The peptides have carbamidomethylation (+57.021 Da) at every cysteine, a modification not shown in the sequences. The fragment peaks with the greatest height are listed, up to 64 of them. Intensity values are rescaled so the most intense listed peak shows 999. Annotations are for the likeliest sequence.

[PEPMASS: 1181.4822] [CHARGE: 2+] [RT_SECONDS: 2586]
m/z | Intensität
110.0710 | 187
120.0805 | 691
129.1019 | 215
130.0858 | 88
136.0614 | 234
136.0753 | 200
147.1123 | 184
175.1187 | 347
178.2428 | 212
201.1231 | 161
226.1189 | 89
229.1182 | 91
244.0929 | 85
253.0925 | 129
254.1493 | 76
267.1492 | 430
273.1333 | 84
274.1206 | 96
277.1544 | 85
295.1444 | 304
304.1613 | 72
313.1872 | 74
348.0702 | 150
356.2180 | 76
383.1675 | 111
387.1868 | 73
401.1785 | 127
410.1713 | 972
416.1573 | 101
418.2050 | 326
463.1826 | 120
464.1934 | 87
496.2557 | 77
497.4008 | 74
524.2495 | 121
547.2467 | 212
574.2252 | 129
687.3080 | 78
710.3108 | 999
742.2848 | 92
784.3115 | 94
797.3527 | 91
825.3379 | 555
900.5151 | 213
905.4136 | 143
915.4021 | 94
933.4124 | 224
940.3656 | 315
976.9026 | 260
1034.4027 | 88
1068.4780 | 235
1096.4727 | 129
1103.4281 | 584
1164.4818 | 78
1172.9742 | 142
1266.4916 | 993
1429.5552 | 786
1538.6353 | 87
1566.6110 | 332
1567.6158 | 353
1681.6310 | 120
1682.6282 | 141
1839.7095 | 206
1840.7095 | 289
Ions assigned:
175.1187: y1
304.1613: y2
418.2050: y3
547.2467: y4
710.3108: y5
825.3379: y6
940.3656: y7
1103.4281: y8
1266.4916: y9
1429.5552: y10
1566.6110: y11
1681.6310: y12
1839.7095: y14
976.9026: y15(2+)
295.1444: b2
410.1713: b3
933.4124: b8
1096.4727: b9
401.1785: y3-17
915.4021: b8-18
267.1492: a2
905.4136: a8
1068.4780: a9
1172.9742: prec-17(2+)
201.1231: internal DI-28
229.1182: internal DI
244.0929: internal EN
253.0925: internal DH
387.1868: internal DIGT
416.1573: internal DHY
464.1934: internal HYY
110.0710: imm(H)
120.0805: imm(F)
136.0753: imm(Y)
1567.6158: y11 isotope
1682.6282: y12 isotope
1840.7095: y14 isotope
Possible sequences:
- FFDIGTDHYYYDDYENER | 99%
Theoretical neutral mass: 2360.9498 Da
Precursor error: +0.0 ppm
Matched intensity: 79%
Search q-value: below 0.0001
Neutral mass: 2360.950 Da
Stretches of unproven order: G5-T6

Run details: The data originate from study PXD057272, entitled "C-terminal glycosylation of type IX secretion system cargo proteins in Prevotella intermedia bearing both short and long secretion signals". Source species: Prevotella intermedia ATCC 25611 = DSM 20706. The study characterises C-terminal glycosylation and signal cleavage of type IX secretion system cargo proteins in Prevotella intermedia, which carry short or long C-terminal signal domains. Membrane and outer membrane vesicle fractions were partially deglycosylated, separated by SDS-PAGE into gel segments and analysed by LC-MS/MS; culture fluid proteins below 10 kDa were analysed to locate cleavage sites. Sample conditions: strain: ATCC 25611; medium: brain-heart infusion and tryptic soy broth with hemin, vitamin K and cysteine; time: 24 h growth. For digestion, trypsin was used. Instrument: Orbitrap Fusion Lumos.